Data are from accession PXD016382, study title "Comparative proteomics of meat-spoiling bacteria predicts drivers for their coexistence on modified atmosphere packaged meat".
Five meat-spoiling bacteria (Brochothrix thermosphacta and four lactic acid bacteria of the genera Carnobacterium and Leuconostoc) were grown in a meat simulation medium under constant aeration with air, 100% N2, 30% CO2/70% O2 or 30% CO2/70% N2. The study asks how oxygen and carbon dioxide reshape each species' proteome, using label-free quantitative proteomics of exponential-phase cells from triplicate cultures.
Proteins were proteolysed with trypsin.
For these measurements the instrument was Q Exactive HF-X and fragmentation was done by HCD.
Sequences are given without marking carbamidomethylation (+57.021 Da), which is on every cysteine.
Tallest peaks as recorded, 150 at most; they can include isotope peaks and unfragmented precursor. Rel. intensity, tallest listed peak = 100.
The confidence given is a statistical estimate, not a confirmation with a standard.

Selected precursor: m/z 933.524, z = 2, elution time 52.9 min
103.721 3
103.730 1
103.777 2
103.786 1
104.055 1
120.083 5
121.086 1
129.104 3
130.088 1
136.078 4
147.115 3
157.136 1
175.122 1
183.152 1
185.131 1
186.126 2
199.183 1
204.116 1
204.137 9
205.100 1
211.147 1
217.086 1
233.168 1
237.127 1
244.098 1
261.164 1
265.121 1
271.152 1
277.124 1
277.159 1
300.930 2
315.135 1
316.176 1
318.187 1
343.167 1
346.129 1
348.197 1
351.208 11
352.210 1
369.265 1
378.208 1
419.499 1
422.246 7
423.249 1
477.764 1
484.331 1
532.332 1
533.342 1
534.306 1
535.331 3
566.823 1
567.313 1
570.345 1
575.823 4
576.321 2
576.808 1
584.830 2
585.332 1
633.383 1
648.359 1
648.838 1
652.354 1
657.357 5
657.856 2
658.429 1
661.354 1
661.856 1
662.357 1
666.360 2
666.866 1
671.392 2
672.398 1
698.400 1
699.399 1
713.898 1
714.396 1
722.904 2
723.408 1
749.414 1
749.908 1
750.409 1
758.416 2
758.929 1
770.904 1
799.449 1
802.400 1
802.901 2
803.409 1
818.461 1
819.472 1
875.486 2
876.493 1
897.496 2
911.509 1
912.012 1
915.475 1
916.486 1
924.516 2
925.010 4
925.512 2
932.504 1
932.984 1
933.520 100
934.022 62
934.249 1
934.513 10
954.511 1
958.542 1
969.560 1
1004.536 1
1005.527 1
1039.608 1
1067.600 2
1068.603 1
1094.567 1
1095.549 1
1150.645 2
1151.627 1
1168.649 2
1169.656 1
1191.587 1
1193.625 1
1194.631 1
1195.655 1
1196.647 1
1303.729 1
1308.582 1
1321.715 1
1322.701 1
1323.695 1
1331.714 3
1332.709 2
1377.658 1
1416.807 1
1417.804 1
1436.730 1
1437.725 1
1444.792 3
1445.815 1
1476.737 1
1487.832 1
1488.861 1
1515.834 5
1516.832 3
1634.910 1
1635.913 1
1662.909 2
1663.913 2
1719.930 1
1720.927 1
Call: RIVSNTPEGLTYLAFGK
Conf.: very high, 99%
Calculated mass: 1865.0047 Da; Backbone bonds with an ion: 12 of 16; Order taken from the database: R1-V3, S4-N5, P7-E8
Fragment matches: 147.115: y1; 204.137: y2; 351.208: y3; 422.246: y4; 535.331: y5; 698.400: y6; 799.449: y7; 969.560: y9; 1195.655: y11; 369.265: b3; 570.345: b5; 671.392: b6; 897.496: b8; 954.511: b9; 477.764: b9²⁺; 1067.600: b10; 534.306: b10²⁺; 1168.649: b11; 584.830: b11²⁺; 1331.714: b12; 666.360: b12²⁺; 1444.792: b13; 722.904: b13²⁺; 1515.834: b14; 758.416: b14²⁺; 1662.909: b15; 1719.930: b16; 129.104: y1-H2O; 130.088: y1-NH3; 186.126: y2-H2O; 1150.645: b11-H2O; 1151.627: b11-NH3; 575.823: b11-H2O²⁺; 657.357: b12-H2O²⁺; 713.898: b13-H2O²⁺; 714.396: b13-NH3²⁺; 749.414: b14-H2O²⁺; 749.908: b14-NH3²⁺; 1039.608: a10; 1416.807: a13; 1634.910: a15; 924.516: parent-H2O²⁺; 925.010: parent-NH3²⁺; 933.520: parent²⁺; 157.136: internal LA-CO; 185.131: internal LA; 205.100: internal FG; 237.127: internal TY-CO; 265.121: internal TY; 277.159: internal YL; 348.197: internal YLA; 378.208: internal LTY; 120.083: F immonium; 136.078: Y immonium; 121.086: F immonium M+1; 352.210: y3 M+1; 423.249: y4 M+1; 576.321: b11-H2O²⁺ M+1; 585.332: b11²⁺ M+1; 657.856: b12-H2O²⁺ M+1; 666.866: b12²⁺ M+1; 672.398: b6 M+1; 699.399: y6 M+1; 723.408: b13²⁺ M+1; 750.409: b14-NH3²⁺ M+1; 925.512: parent-NH3²⁺ M+1; 934.022: parent²⁺ M+1; 1068.603: b10 M+1; 1169.656: b11 M+1; 1332.709: b12 M+1; 1417.804: a13 M+1; 1516.832: b14 M+1; 1635.913: a15 M+1; 1663.913: b15 M+1; 1720.927: b16 M+1